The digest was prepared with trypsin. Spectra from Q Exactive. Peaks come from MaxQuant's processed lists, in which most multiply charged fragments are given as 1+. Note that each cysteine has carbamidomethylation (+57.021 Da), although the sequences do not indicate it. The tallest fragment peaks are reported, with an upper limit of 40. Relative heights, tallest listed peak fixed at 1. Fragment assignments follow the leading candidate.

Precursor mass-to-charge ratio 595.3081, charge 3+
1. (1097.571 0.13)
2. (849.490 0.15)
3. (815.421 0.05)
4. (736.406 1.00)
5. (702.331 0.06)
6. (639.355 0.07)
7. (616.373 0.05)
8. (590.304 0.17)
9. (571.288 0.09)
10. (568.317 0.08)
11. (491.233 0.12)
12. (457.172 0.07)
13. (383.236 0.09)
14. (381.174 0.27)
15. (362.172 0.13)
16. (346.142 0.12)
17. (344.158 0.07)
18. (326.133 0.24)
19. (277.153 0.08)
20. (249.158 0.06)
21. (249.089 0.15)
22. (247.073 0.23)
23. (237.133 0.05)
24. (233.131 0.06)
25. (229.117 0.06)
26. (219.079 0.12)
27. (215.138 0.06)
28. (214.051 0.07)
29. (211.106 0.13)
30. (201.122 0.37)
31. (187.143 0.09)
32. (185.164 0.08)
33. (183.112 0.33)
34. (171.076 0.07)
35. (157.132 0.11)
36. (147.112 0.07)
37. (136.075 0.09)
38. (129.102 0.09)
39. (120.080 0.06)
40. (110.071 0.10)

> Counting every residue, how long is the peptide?
It has 16 residues.

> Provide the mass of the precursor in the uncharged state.
Multiplying (m/z − 1.00728) by 3 gives a neutral mass of 1782.902 Da.

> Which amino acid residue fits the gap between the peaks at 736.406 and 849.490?
It works out to 113.084, which fits leucine or isoleucine (L/I) (residue mass 113.084).

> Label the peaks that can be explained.
110.071 → immonium H
129.102 → y1-H2O
147.112 → y1
187.143 → internal-IT-CO
201.122 → a2
211.106 → b2-H2O
215.138 → internal-IT
219.079 → internal-DM-CO
229.117 → b2
237.133 → internal-HV
247.073 → internal-DM
249.089 → internal-TM(+15.99)
326.133 → b3-H2O
346.142 → internal-VDM
362.172 → internal-ITM(+15.99)
383.236 → y3
457.172 → b4-H2O
491.233 → internal-PAGQH
568.317 → y5
590.304 → internal-PAGQHV
639.355 → y6
736.406 → y7
849.490 → y8
1097.571 → y10

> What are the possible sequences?
EVDMVITM(+15.99)LPAGQHVK (confidence 99%)

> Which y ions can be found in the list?
y1, y3, y5, y6, y7, y8 and y10.

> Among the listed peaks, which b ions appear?
b2.

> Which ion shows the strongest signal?
m/z 736.406, ion y7, the last 7 residues (PAGQHVK), charge 1+.